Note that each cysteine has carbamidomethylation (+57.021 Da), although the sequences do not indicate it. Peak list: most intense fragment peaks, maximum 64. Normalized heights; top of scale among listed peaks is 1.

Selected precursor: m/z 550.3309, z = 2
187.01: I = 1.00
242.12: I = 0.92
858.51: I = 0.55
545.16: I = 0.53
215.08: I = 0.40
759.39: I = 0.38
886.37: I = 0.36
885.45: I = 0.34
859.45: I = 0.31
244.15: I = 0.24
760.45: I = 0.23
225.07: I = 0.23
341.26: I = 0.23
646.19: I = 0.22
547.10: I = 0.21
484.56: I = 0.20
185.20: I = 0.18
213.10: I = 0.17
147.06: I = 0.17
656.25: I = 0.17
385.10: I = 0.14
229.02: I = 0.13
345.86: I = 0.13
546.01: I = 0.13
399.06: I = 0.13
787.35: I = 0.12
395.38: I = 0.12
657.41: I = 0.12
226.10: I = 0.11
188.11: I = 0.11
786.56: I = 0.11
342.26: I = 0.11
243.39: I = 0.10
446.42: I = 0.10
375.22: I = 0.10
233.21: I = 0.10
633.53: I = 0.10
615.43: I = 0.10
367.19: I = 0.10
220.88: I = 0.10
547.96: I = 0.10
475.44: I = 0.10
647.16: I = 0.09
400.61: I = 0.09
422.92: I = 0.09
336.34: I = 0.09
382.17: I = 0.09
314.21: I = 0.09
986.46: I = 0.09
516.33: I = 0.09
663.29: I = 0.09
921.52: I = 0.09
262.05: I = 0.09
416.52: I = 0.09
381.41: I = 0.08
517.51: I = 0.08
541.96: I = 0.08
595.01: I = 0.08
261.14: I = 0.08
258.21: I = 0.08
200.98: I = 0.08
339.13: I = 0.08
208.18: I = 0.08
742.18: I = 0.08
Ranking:
1. LQVLVTAMPK (near certain, 99%)
Modifications: none
Chemical formula: C50H90N12O13S
Calculated monoisotopic mass: 1098.6471 Da
Precursor error: +0.1 ppm
Intensity explained: 33%
Backbone bonds with an ion: 7 of 9
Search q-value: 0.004
Labelled peaks: [(147.06, "y1"), (244.15, "y2"), (375.22, "y3"), (646.19, "y6"), (759.39, "y7"), (858.51, "y8"), (986.46, "y9"), (242.12, "b2"), (341.26, "b3"), (225.07, "b2-NH3"), (647.16, "y6 isotope"), (760.45, "y7 isotope"), (859.45, "y8 isotope")]

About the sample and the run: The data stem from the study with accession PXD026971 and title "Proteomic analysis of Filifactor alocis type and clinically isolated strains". Taxon: Filifactor alocis. The sample: material: cells; medium: fastidious anaerobe agar; time: 3 days; extract: tryptic digest (PreOmics iST). The sample was digested using trypsin. Acquired on Orbitrap Fusion with HCD. Low-resolution MS/MS; allow 0.5 m/z on fragment masses.